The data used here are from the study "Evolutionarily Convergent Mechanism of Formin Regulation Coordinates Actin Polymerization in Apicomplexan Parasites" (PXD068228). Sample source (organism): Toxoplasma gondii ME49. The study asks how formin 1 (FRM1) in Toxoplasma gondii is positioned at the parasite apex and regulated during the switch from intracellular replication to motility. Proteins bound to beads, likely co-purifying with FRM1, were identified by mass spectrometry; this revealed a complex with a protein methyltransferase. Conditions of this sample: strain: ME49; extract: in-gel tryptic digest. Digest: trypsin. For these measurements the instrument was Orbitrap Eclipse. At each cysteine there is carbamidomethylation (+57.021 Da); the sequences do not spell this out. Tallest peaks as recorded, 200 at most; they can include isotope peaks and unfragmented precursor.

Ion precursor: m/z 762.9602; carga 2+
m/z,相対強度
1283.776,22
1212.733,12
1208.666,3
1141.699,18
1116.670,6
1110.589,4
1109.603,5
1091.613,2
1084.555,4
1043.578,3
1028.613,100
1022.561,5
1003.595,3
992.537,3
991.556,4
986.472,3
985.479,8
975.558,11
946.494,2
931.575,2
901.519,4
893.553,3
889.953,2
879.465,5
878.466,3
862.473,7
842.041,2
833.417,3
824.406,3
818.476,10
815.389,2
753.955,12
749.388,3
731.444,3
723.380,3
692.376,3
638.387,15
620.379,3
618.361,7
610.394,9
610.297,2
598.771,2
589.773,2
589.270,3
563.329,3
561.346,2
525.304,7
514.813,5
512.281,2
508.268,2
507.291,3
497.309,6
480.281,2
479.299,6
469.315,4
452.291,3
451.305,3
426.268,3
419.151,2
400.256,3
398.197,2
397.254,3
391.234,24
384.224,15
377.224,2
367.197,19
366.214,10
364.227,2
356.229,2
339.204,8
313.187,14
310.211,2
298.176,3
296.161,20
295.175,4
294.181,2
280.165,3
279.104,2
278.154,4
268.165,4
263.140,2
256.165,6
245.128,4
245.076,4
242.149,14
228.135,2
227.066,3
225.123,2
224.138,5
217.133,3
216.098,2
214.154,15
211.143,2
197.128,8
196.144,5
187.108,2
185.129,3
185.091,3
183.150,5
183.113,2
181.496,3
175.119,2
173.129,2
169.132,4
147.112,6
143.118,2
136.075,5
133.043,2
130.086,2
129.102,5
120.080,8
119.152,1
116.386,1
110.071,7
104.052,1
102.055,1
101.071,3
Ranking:
1. QLAALPLSLGGIPFK, 0.99
Modified residues: none | Elemental formula: C73H121N17O18 | Share of listed intensity explained: 63% | Bond coverage: 10 of 14 | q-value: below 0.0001 | Observed mass: 1523.906 Da
Explained peaks:
147.112,y1 +K
294.181,y2 +F
391.234,y3 +P
618.361,y6 +GGI
731.444,y7 +L
818.476,y8 +S
1028.613,y10 +PL
514.813,y10++
1141.699,y11 +L
1212.733,y12 +A
1283.776,y13 +A
242.149,b2 +QL
313.187,b3 +A
384.224,b4 +A
497.309,b5 +L
129.102,y1-H2O
130.086,y1-NH3
224.138,b2-H2O
225.123,b2-NH3
295.175,b3-H2O
296.161,b3-NH3
366.214,b4-H2O
367.197,b4-NH3
479.299,b5-H2O
480.281,b5-NH3
1003.595,b11-H2O
1116.670,b12-H2O
101.071,a1
214.154,a2
356.229,a4
469.315,a5
753.955,parent-H2O++
183.150,internal LP-CO
185.129,internal LA
211.143,internal LP
217.133,internal PF-CO
228.135,internal LGG
245.128,internal PF
256.165,internal LAA
268.165,internal GIP
280.165,internal PLS-H2O
298.176,internal PLS
525.304,internal PLSLGG
120.080,imm(F)